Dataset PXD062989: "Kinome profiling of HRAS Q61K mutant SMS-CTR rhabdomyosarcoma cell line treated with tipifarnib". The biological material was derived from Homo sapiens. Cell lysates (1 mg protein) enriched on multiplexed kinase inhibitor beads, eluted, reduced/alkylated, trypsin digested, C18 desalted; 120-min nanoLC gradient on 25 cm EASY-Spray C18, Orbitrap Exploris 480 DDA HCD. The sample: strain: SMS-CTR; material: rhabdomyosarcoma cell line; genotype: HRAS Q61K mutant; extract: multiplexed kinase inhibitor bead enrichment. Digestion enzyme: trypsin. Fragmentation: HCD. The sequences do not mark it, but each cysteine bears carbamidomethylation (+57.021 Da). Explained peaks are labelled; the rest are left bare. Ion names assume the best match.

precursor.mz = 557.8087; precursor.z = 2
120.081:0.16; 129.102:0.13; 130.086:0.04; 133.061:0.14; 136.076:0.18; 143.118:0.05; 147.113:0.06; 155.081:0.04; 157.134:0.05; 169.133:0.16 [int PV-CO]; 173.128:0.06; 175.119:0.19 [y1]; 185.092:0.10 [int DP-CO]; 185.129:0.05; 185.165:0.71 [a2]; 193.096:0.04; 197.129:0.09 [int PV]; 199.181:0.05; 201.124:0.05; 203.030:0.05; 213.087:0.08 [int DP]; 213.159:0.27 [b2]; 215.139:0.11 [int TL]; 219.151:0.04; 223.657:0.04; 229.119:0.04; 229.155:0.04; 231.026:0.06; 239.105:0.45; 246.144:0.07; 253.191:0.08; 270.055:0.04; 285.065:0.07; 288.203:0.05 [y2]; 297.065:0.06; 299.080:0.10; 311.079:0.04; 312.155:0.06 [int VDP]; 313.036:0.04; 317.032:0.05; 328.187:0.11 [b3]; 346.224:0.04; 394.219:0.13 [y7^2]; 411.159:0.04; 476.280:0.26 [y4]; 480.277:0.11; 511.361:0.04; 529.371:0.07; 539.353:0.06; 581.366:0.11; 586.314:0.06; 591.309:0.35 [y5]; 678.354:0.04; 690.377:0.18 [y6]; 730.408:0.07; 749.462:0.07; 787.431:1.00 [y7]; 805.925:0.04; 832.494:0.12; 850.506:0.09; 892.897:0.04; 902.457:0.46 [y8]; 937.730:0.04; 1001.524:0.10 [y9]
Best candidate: IVDPVDSTLR
Posterior probability: 0.99
Modified residues: none; Elemental formula: C48H83N13O17; Calculated mass: 1113.6030 Da; Precursor mass error: -0.1 ppm; Backbone bonds with an ion: 8 of 9; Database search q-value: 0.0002; Protein match: DNA-dependent protein kinase catalytic subunit (PRKDC, P78527); Position in protein: 1017-1026; Observed mass: 1113.603 Da; Cleavage: one end was not made by the enzyme; Order not shown by the fragments: S7-T8